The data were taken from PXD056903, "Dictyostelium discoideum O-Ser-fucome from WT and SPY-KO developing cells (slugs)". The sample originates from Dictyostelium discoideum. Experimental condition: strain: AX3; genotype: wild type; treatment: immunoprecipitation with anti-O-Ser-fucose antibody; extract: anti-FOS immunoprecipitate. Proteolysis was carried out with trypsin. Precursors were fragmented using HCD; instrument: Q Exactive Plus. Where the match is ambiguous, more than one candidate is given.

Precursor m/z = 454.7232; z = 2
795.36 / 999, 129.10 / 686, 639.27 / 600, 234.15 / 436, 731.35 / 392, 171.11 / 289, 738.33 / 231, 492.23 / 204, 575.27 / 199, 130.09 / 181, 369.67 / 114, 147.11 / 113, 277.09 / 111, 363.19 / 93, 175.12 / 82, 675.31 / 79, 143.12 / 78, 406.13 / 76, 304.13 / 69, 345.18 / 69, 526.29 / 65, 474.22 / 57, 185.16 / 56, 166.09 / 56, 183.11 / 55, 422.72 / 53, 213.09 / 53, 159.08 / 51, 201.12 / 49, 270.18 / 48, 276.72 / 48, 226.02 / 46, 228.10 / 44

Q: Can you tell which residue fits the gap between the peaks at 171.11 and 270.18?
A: Here the gap is 99.07, a match for valine (V) with its residue mass of 99.07.

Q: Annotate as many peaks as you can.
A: y(1) +K (147.11); y(2) +S (234.15); y(3) +E (363.19); y(4) +E (492.23); y(5) +M[+15.9949] (639.27); y(6) +V (738.33); y(6) 2+ (369.67); y(7) +G (795.36); b(2) +LG (171.11); b(3) +V (270.18); b(6) +M[+15.9949]EE (675.31); y(1)-H2O (129.10); y(1)-NH3 (130.09); y(3)-H2O (345.18); y(4)-H2O (474.22); y(5)-CH4SO (575.27); y(7)-CH4SO (731.35); a(2) (143.12); precursor-CH4SO 2+ (422.72); internal-M[+15.9949]E (277.09); internal-GVM[+15.9949] (304.13); internal-M[+15.9949]EE (406.13)

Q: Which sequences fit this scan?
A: LGVM[+15.9949]EESK
Match confidence: 99%

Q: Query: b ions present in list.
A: b2, b3 and b6.

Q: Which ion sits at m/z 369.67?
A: m/z 369.67 corresponds to y(6) 2+, i.e. the last 6 residues (VMEESK), charge 2+.

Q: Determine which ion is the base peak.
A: Peak m/z 795.36 -> y(7): the last 7 residues (GVMEESK), charge 1+.